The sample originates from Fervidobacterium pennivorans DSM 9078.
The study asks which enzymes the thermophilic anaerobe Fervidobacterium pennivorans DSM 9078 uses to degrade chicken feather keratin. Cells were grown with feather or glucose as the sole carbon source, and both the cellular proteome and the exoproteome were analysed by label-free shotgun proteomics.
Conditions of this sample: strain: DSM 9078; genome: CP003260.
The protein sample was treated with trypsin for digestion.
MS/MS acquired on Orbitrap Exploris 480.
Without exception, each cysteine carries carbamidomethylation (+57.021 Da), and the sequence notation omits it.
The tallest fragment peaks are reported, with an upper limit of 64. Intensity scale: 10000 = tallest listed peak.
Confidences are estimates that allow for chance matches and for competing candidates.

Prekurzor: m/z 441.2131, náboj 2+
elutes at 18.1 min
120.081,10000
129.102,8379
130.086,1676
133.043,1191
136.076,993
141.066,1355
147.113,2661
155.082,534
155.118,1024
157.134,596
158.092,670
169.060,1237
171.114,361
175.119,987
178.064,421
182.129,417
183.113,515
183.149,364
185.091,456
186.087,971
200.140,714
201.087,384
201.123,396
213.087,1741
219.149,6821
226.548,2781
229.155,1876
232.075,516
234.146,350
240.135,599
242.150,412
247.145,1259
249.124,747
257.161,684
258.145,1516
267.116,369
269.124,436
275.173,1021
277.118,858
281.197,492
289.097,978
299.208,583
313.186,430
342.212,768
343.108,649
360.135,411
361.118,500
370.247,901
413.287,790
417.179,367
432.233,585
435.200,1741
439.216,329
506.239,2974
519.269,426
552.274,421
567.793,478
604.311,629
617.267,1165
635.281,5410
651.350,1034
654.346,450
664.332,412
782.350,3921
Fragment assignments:
m/z 120.081: immonium F
m/z 129.102: y1-H2O
m/z 130.086: y1-NH3
m/z 133.043: immonium C(cam)
m/z 147.113: y1
m/z 201.087: int. EA
m/z 219.149: a2
m/z 232.075: int. AC
m/z 247.145: b2
m/z 249.124: int. FE-CO
m/z 257.161: y2-H2O
m/z 258.145: y2-NH3
m/z 275.173: y2
m/z 277.118: int. FE
m/z 289.097: int. CQ
m/z 343.108: int. EAC-H2O
m/z 360.135: int. ACQ
m/z 361.118: int. EAC
m/z 435.200: y3
m/z 506.239: y4
m/z 617.267: y5-H2O
m/z 635.281: y5
m/z 782.350: y6
Candidates:
1. VFEACQK: 99%
Modifications: only the fixed ones | Formula: C38H60N10O12S | Precursor error: +0.4 ppm | Matched intensity: 65% | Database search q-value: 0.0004 | Taxon: Fervidobacterium pennivorans | Measured neutral mass: 880.412 Da